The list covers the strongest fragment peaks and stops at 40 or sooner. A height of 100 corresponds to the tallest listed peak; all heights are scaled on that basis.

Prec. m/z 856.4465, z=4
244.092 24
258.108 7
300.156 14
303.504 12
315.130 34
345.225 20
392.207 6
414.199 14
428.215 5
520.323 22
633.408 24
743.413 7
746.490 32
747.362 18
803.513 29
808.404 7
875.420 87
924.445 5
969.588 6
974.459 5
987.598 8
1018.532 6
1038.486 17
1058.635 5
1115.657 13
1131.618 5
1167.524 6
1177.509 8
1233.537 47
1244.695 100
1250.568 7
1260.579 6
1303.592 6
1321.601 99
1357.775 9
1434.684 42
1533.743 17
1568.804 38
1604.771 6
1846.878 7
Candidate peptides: no peptide assigned

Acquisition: This sample is of Schistosoma mansoni origin. Sample details: material: esophageal fragment; time: adult, 45 days after mouse infection. Proteins were cut into peptides with trypsin.